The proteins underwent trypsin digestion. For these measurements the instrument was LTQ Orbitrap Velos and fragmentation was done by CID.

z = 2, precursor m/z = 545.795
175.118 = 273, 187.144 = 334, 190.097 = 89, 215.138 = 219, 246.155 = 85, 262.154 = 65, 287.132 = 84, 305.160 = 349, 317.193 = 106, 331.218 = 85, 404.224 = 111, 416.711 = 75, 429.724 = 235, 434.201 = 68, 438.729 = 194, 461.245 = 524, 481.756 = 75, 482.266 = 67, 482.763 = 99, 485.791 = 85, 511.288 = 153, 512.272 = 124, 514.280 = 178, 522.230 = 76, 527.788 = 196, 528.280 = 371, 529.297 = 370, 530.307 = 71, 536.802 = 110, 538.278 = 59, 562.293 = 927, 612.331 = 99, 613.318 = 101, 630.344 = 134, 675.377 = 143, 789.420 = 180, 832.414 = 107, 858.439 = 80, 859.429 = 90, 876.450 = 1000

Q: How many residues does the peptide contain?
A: Peptide length = 11 residues.

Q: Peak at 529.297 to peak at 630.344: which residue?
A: With a residue mass of 101.048, threonine (T) matches the gap of 101.047.

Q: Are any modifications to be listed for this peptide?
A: No reportable modification.

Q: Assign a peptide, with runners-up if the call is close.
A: TLSNLTGSAAR
Estimated confidence: 0.99

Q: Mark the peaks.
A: 175.12: y1, 187.14: a2, 215.14: b2, 246.16: y2, 287.13: int GSAA, 317.19: y3, 404.22: y4, 429.72: y9-18^2, 438.73: y9^2, 461.25: y5, 511.29: b5-18, 512.27: b5-17, 529.30: b5, 562.29: y6, 612.33: b6-18, 613.32: b6-17, 630.34: b6, 675.38: y7, 789.42: y8, 858.44: y9-18, 859.43: y9-17, 876.45: y9

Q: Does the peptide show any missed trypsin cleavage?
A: Missed cleavages: none.